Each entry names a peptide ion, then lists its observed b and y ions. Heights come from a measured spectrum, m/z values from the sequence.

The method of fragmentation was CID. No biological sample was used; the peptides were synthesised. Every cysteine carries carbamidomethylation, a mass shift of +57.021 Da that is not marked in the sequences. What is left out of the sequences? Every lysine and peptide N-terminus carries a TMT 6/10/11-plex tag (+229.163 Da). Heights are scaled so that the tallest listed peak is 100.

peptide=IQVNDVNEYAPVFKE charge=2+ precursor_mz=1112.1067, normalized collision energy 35
343.254:7 <b1>;
471.313:19 <b2>;
505.318:14 <y2>;
570.381:12 <b3>;
652.387:26 <y3>;
684.424:10 <b4>;
751.455:3 <y4>;
799.451:81 <b5>;
848.508:100 <y5>;
898.520:22 <b6>;
919.545:37 <y6>;
940.983:2 <y14^2+>;
1012.562:16 <b7>;
1038.580:53 <b14^2+>;
1082.608:28 <y7>;
1141.605:25 <b8>;
1211.651:9 <y8>;
1304.668:30 <b9>;
1325.694:20 <y9>;
1375.706:48 <b10>;
1424.762:36 <y10>;
1472.758:1 <b11>;
1539.789:6 <y11>;
1571.827:9 <b12>;
1653.832:11 <y12>;
1718.895:5 <b13>;
1752.901:5 <y13>;
1880.959:4 <y14>

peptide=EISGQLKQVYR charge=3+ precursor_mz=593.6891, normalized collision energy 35
175.119:6 <y1>;
338.182:6 <y2>;
359.213:19 <b1>;
437.251:6 <y3>;
461.787:6 <y5^2+>;
472.297:14 <b2>;
518.329:11 <y6^2+>;
559.329:17 <b3>;
565.309:11 <y4>;
582.359:11 <y7^2+>;
607.879:47 <b7^2+>;
610.869:8 <y8^2+>;
616.350:8 <b4>;
654.385:31 <y9^2+>;
671.908:100 <b8^2+>;
710.927:81 <y10^2+>;
721.443:78 <b9^2+>;
744.409:22 <b5>;
802.974:83 <b10^2+>;
857.493:6 <b6>;
922.567:3 <y5>

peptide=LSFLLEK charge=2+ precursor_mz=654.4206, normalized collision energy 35
343.254:41 <b1>;
366.247:4 <y4^2+>;
376.276:94 <y1>;
430.286:17 <b2>;
439.781:1 <y5^2+>;
483.297:2 <y6^2+>;
505.318:90 <y2>;
577.355:64 <b3>;
618.402:77 <y3>;
690.439:63 <b4>;
731.486:35 <y4>;
803.523:62 <b5>;
878.555:50 <y5>;
932.565:81 <b6>;
965.587:100 <y6>

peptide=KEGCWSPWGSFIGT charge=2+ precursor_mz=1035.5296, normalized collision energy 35
587.428:5 <b1>;
652.347:1 <b7^2+>;
716.471:8 <b2>;
745.387:21 <b8^2+>;
767.372:2 <y7>;
773.897:27 <b9^2+>;
817.414:47 <b10^2+>;
864.425:16 <y8>;
890.948:86 <b11^2+>;
933.523:29 <b4>;
947.490:100 <b12^2+>;
951.457:5 <y9>;
976.000:55 <b13^2+>;
1119.602:11 <b5>;
1137.536:1 <y10>;
1206.634:31 <b6>;
1354.589:1 <y12>;
1489.766:5 <b8>;
1546.788:3 <b9>;
1633.820:2 <b10>

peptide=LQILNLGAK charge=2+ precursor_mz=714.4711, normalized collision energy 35
343.254:41 <b1>;
376.276:39 <y1>;
447.313:21 <y2>;
471.313:83 <b2>;
504.334:100 <y3>;
543.348:1 <y8^2+>;
584.397:77 <b3>;
617.418:45 <y4>;
697.481:72 <b4>;
731.461:74 <y5>;
811.524:57 <b5>;
844.545:91 <y6>;
924.608:64 <b6>;
957.629:45 <y7>;
981.629:17 <b7>;
1052.667:21 <b8>;
1085.688:62 <y8>

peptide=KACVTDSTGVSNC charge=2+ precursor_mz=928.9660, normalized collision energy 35
293.091:2 <y2>;
380.123:7 <y3>;
479.192:1 <y4>;
536.213:3 <y5>;
567.323:100 <b6^2+>;
587.428:13 <b1>;
610.839:12 <b7^2+>;
637.261:3 <y6>;
658.465:8 <b2>;
661.363:20 <b8^2+>;
689.874:99 <b9^2+>;
724.293:12 <y7>;
739.408:99 <b10^2+>;
782.924:25 <b11^2+>;
818.496:8 <b3>;
839.945:39 <b12^2+>;
917.564:5 <b4>;
940.368:1 <y9>;
1018.612:11 <b5>;
1133.639:67 <b6>;
1220.671:11 <b7>;
1270.504:1 <y12>;
1321.719:12 <b8>;
1378.740:8 <b9>;
1477.808:22 <b10>;
1564.840:5 <b11>

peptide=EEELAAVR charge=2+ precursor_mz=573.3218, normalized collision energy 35
175.119:20 <y1>;
274.187:4 <y2>;
345.224:4 <y3>;
359.213:22 <b1>;
416.262:6 <y4>;
488.255:24 <b2>;
529.346:51 <y5>;
617.298:52 <b3>;
658.388:29 <y6>;
730.382:34 <b4>;
787.431:32 <y7>;
801.419:55 <b5>;
872.456:100 <b6>;
971.525:56 <b7>

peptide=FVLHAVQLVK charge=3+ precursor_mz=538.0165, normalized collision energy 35
376.276:2 <y1>;
377.239:59 <b1>;
475.344:100 <y2>;
569.353:2 <b8^2+>;
588.428:67 <y3>;
589.391:41 <b3>;
618.887:20 <b9^2+>;
716.487:65 <y4>;
726.450:19 <b4>;
797.487:9 <b5>;
815.555:17 <y5>;
886.592:4 <y6>;
896.556:9 <b6>

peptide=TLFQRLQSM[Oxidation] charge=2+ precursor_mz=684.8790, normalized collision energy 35
253.085:8 <y2>;
331.218:21 <b1>;
381.144:2 <y3>;
438.269:18 <b5^2+>;
444.302:24 <b2>;
494.228:3 <y4>;
494.811:13 <b6^2+>;
519.774:2 <y8^2+>;
558.840:64 <b7^2+>;
591.370:26 <b3>;
602.356:100 <b8^2+>;
650.329:8 <y5>;
719.429:15 <b4>;
778.388:11 <y6>;
875.530:10 <b5>;
925.456:27 <y7>;
988.614:8 <b6>;
1038.540:20 <y8>;
1116.673:11 <b7>;
1203.705:7 <b8>

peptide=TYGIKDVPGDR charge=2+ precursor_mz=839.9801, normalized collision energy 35
331.218:2 <b1>;
444.220:11 <y4>;
494.281:2 <b2>;
508.290:2 <y7^2+>;
543.289:72 <y5>;
551.303:3 <b3>;
568.839:16 <b6^2+>;
593.343:1 <y9^2+>;
618.374:6 <b7^2+>;
658.315:3 <y6>;
664.387:3 <b4>;
674.875:3 <y10^2+>;
752.924:18 <b10^2+>;
1015.573:3 <y7>;
1021.645:5 <b5>;
1136.672:100 <b6>;
1185.679:4 <y9>;
1235.740:13 <b7>;
1348.742:4 <y10>;
1504.841:21 <b10>

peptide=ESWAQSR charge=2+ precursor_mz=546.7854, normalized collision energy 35
175.119:22 <y1>;
231.127:3 <y4^2+>;
262.151:9 <y2>;
359.213:53 <b1>;
367.683:1 <y6^2+>;
390.210:8 <y3>;
446.245:34 <b2>;
461.247:28 <y4>;
632.324:65 <b3>;
647.326:26 <y5>;
703.361:100 <b4>;
734.358:90 <y6>;
831.420:90 <b5>;
918.452:40 <b6>

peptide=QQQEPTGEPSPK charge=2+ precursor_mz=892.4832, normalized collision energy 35
358.229:11 <b1>;
376.276:5 <y1>;
472.766:4 <y7^2+>;
473.328:59 <y2>;
486.287:10 <b2>;
560.361:4 <y3>;
614.346:17 <b3>;
657.413:89 <y4>;
743.389:85 <b4>;
786.456:3 <y5>;
840.441:4 <b5>;
843.477:12 <y6>;
941.489:10 <b6>;
944.525:2 <y7>;
998.510:9 <b7>;
1041.578:81 <y8>;
1127.553:100 <b8>;
1170.620:10 <y9>;
1224.606:3 <b9>;
1298.679:4 <y10>;
1311.638:25 <b10>;
1408.691:4 <b11>;
1426.738:6 <y11>

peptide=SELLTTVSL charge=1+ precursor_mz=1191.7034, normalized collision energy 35
446.245:21 <b2>;
559.329:39 <b3>;
672.413:61 <b4>;
773.461:54 <b5>;
874.508:62 <b6>;
973.577:100 <b7>;
1060.609:71 <b8>

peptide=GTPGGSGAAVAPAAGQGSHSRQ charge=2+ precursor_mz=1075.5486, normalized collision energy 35
388.239:14 <b2>;
390.210:2 <y3>;
527.268:3 <y4>;
542.314:4 <b4>;
599.335:4 <b5>;
614.300:3 <y5>;
668.839:4 <y14^2+>;
671.322:8 <y6>;
686.367:8 <b6>;
743.389:8 <b7>;
799.381:4 <y7>;
814.426:22 <b8>;
856.402:17 <y8>;
880.948:1 <b19^2+>;
881.933:10 <y20^2+>;
885.463:45 <b9>;
924.464:2 <b20^2+>;
927.439:13 <y9>;
932.456:3 <y21^2+>;
984.531:75 <b10>;
998.476:7 <y10>;
1002.514:48 <b21^2+>;
1055.568:53 <b11>;
1095.529:100 <y11>;
1152.621:1 <b12>;
1166.566:71 <y12>;
1223.658:8 <b13>;
1265.635:20 <y13>;
1294.695:10 <b14>;
1336.672:19 <y14>;
1351.717:3 <b15>;
1407.709:5 <y15>;
1464.730:10 <y16>;
1479.775:5 <b16>;
1536.797:1 <b17>;
1551.762:4 <y17>;
1608.784:4 <y18>;
1623.829:3 <b18>;
1665.805:3 <y19>;
1760.888:2 <b19>;
1762.858:33 <y20>;
1847.920:1 <b20>;
1863.906:1 <y21>